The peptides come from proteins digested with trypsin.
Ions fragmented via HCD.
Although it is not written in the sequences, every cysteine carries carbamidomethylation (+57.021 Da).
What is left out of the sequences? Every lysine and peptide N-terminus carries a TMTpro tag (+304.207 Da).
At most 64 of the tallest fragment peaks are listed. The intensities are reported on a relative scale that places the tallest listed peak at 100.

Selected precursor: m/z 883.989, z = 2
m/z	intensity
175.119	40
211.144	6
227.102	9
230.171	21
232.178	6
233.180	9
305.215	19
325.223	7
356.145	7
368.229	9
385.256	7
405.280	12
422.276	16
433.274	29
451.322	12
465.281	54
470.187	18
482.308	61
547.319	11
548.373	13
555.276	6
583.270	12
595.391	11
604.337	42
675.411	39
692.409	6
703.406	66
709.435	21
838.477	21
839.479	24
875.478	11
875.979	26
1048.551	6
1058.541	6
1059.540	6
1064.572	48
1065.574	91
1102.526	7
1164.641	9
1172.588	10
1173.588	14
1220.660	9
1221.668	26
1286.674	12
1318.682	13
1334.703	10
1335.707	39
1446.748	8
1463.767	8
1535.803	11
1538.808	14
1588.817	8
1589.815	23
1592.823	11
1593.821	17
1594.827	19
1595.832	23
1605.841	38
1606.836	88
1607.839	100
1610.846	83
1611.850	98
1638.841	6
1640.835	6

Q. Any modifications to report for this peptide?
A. No modifications to list.

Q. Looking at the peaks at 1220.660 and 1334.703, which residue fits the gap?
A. Peak-to-peak difference 114.043; matches asparagine (N), residue mass 114.043.

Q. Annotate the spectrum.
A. {"b4": 703.406, "y4": 482.308, "y4-17": 465.281, "y9": 1064.572, "b3": 604.337, "y1": 175.119, "a4": 675.411, "b1": 433.274, "y6": 709.435, "y7": 838.477, "tag ion": 305.215, "internal-PEEN": 470.187, "b8 isotope": 1173.588, "a1": 405.280, "internal-PEENL": 583.270, "precursor-17^2+": 875.478, "y5": 595.391, "b2": 547.319, "b8": 1172.588, "y12": 1334.703, "y11": 1220.660, "y3-17": 368.229, "internal-PEE": 356.145, "y3": 385.256, "b7 isotope": 1059.540, "b7": 1058.541, "y6-17": 692.409}

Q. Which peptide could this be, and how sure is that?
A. QNGVPEENLPPIR 0.99

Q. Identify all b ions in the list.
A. b1, b2, b3, b4, b7 and b8.